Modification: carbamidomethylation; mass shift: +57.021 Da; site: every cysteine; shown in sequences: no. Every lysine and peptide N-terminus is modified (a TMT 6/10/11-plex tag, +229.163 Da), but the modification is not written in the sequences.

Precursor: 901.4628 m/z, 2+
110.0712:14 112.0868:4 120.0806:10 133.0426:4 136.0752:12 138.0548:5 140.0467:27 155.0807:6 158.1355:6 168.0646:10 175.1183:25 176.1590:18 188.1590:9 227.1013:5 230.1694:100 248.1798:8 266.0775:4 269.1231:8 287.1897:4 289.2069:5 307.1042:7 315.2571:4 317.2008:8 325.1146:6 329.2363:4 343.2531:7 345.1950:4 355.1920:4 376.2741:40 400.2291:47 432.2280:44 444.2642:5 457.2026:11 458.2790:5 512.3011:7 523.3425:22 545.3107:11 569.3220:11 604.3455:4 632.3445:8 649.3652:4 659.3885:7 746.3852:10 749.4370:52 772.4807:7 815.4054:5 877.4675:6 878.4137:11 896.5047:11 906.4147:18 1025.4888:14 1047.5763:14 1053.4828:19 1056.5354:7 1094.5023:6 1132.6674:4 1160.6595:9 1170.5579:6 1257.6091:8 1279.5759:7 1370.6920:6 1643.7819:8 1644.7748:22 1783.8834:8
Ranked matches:
#1 SDLSNCFPEFK | 99%
PTMs: only the fixed ones
Molecular formula: C75[13C]8H126N16[15N]2O24S
Calculated monoisotopic mass: 1800.9122 Da
Error: -0.6 ppm
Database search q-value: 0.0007
Observed mass: 1800.911 Da
Residues whose order the peaks leave open: P8-E9
Ion assignments: y1 at 376.2741; y2 at 523.3425; y4 at 749.4370; y5 at 896.5047; y6 at 1056.5354; y8 at 1257.6091; y9 at 1370.6920; b1 at 317.2008; b2 at 432.2280; b3 at 545.3107; b4 at 632.3445; b5 at 746.3852; b6 at 906.4147; b7 at 1053.4828; b9 at 1279.5759; a1 at 289.2069; a4 at 604.3455; a7 at 1025.4888; imm. F at 120.0806; imm. C(cam) at 133.0426; tag ion at 230.1694

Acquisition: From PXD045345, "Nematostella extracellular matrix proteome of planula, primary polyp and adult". In terms of species, the sample is from Nematostella vectensis. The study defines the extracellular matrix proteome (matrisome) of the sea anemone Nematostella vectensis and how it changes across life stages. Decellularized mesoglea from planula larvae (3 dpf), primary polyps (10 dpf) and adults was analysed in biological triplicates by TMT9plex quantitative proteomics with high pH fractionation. Sample details: material: decellularized mesoglea (extracellular matrix). Proteolytic enzyme: trypsin. Run on Q Exactive.